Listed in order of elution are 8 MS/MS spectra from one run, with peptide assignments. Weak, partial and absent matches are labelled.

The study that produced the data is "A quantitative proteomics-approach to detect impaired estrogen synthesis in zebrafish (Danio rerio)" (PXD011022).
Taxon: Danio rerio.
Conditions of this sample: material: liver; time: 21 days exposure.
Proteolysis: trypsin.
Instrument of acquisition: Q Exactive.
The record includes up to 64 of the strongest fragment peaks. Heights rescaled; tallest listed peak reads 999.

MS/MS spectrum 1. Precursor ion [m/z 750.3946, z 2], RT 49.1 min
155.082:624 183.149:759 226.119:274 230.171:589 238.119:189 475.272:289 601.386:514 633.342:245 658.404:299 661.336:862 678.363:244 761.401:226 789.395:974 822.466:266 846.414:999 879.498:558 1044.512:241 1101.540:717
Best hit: (tmt)-GSTGEQGPTGPLGL, probability 0.90
Peak identities:
m/z 155.082: internal GP
m/z 230.171: whole tag
m/z 475.272: b3
m/z 633.342: a5
m/z 661.336: b5
m/z 761.401: a6
m/z 789.395: b6
m/z 846.414: b7
m/z 1044.512: b9
m/z 1101.540: b10

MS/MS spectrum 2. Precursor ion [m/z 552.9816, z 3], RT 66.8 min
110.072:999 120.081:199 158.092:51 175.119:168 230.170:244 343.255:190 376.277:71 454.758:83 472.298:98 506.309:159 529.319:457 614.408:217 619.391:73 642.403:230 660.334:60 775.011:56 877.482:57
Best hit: (tmt)-IEGLHEEIAFLR picked at isotope +1, probability 0.99
Peak identities:
m/z 110.072: imm. H
m/z 120.081: imm. F
m/z 158.092: y1-17
m/z 175.119: y1
m/z 230.170: whole tag
m/z 343.255: b1
m/z 454.758: b6^2
m/z 472.298: b2
m/z 506.309: y4
m/z 529.319: b3
m/z 614.408: a4
m/z 619.391: y5
m/z 642.403: b4
m/z 877.482: y7

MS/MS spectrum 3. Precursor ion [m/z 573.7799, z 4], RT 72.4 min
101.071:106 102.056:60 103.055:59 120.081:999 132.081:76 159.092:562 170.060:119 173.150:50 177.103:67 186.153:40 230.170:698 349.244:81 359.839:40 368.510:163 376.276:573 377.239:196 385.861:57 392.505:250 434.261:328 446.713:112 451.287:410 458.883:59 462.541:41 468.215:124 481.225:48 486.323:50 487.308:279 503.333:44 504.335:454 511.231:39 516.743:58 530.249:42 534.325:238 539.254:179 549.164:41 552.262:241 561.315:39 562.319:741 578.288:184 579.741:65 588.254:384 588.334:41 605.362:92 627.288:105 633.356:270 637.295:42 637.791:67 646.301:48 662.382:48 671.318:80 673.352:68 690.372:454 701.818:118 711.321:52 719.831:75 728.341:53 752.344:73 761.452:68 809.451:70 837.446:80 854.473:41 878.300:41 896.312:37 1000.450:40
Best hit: (tmt)-FGQAGFNADVQEAWQK(tmt) plus a calcium ion in place of two protons (+37.947 Da), site not determined, probability 0.90
Peak identities:
m/z 101.071: imm. Q
m/z 102.056: imm. E
m/z 120.081: imm. F
m/z 159.092: imm. W
m/z 230.170: whole tag
m/z 349.244: a1
m/z 376.276: y1
m/z 377.239: b1
m/z 434.261: b2
m/z 486.323: y2-18
m/z 487.308: y2-17
m/z 504.335: y2
m/z 534.325: a3
m/z 562.319: b3
m/z 605.362: a4
m/z 627.288: y8-17^2
m/z 633.356: b4
m/z 662.382: a5
m/z 671.318: y9^2
m/z 673.352: b5-17
m/z 690.372: b5
m/z 719.831: y10-17^2
m/z 728.341: y10^2
m/z 761.452: y4
m/z 809.451: a6
m/z 837.446: b6

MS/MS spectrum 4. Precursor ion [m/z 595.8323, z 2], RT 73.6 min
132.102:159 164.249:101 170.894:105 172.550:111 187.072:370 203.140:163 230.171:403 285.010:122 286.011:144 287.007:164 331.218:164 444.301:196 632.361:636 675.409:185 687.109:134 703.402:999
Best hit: (tmt)-TIMGAVGEAI, probability 0.99
Peak identities:
m/z 132.102: y1
m/z 187.072: internal GE
m/z 203.140: y2
m/z 230.171: whole tag
m/z 331.218: b1
m/z 444.301: b2
m/z 632.361: b4
m/z 675.409: a5
m/z 703.402: b5

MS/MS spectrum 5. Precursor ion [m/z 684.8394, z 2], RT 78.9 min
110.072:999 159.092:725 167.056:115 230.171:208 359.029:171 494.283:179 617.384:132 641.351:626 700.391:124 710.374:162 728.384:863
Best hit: (tmt)-TYFSHWADL, probability 0.55
Peak identities:
m/z 110.072: imm. H
m/z 159.092: imm. W
m/z 230.171: whole tag
m/z 494.283: b2
m/z 641.351: b3
m/z 700.391: a4
m/z 710.374: b4-18
m/z 728.384: b4

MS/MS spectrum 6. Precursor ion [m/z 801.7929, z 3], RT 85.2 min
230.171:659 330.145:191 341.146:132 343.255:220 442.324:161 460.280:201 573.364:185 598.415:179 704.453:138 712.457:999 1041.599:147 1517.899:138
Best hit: (tmt)-LVGVNPYSVLSPQDITNK(tmt) picked at isotope +1, probability 0.90
Peak identities:
m/z 230.171: whole tag
m/z 341.146: internal PQD
m/z 343.255: b1
m/z 442.324: b2
m/z 598.415: b4
m/z 704.453: y4
m/z 712.457: b5
m/z 1041.599: b8-18

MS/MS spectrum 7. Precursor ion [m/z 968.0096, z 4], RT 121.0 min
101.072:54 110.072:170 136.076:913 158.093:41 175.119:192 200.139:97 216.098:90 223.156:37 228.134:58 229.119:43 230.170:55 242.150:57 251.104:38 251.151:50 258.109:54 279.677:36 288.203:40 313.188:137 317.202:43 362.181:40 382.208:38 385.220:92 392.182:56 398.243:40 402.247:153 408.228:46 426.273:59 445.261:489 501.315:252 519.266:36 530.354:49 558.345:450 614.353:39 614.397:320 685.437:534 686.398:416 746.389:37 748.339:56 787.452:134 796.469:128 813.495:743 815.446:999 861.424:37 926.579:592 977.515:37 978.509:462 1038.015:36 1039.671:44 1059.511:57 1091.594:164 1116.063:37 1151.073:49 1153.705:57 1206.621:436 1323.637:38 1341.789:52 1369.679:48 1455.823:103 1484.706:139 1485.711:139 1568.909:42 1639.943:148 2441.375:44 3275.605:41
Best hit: (tmt)-SQIQEYIDYN(deam)GGPGVQHIALNTSNIIQAIVNLR, probability 0.90
Peak identities:
m/z 101.072: imm. Q
m/z 110.072: imm. H
m/z 136.076: imm. Y
m/z 158.093: y1-17
m/z 175.119: y1
m/z 200.139: internal VQ-28
m/z 216.098: internal NT
m/z 223.156: internal HI-28
m/z 228.134: internal VQ
m/z 229.119: internal ID
m/z 230.170: whole tag
m/z 242.150: internal QI
m/z 251.151: internal HI
m/z 258.109: internal QE
m/z 288.203: y2
m/z 313.188: internal IQA
m/z 317.202: b1
m/z 382.208: internal PGVQ
m/z 385.220: y3-17
m/z 392.182: internal YID
m/z 398.243: internal AIVN
m/z 402.247: y3
m/z 426.273: internal IIQA
m/z 445.261: b2
m/z 501.315: y4
m/z 519.266: internal PGVQH
m/z 530.354: a3
m/z 558.345: b3
m/z 614.397: y5
m/z 685.437: y6
m/z 686.398: b4
m/z 787.452: a5
m/z 796.469: y7-17
m/z 813.495: y7
m/z 815.446: b5
m/z 926.579: y8
m/z 978.509: b6
m/z 1039.671: y9
m/z 1091.594: b7
m/z 1151.073: b19^2
m/z 1153.705: y10
m/z 1206.621: b8
m/z 1341.789: y12
m/z 1369.679: b9
m/z 1455.823: y13
m/z 1484.706: b10
m/z 1485.711: b10 iso1
m/z 1568.909: y14
m/z 1639.943: y15

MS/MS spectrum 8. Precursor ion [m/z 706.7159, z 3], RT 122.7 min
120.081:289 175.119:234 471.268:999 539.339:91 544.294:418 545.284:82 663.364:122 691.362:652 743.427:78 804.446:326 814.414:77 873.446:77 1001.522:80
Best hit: (tmt)-AENFIQSIISTVDPAQR, probability 0.90
Peak identities:
m/z 120.081: imm. F
m/z 175.119: y1
m/z 471.268: y4
m/z 544.294: b3
m/z 663.364: a4
m/z 691.362: b4
m/z 804.446: b5
m/z 873.446: y8
m/z 1001.522: b7-18